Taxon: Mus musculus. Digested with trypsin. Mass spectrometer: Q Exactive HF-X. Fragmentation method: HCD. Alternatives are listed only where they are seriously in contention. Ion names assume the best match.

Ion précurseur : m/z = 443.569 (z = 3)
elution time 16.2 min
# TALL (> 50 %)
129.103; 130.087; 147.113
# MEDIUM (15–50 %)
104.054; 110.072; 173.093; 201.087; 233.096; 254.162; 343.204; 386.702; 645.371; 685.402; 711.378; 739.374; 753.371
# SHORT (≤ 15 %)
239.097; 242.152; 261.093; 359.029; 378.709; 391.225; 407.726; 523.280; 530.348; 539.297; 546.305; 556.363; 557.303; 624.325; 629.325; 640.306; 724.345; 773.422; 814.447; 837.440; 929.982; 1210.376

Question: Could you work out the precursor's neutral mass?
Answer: In daltons, 1327.685, from (m/z − 1.00728) × 3.

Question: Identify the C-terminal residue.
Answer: Lysine, K.

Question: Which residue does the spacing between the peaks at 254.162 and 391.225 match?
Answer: The observed gap, 137.063, agrees with the residue mass of histidine (H), 137.059.

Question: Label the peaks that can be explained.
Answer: 147.11 (y1) | 523.28 (y5) | 724.35 (y7) | 837.44 (y8) | 254.16 (b2) | 391.23 (b3) | 129.10 (y1-18) | 130.09 (y1-17) | 110.07 (immonium H)

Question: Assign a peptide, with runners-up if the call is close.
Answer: RPHTLNSTSTSK
Estimated confidence: confident

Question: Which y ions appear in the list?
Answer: y1, y5, y7 and y8.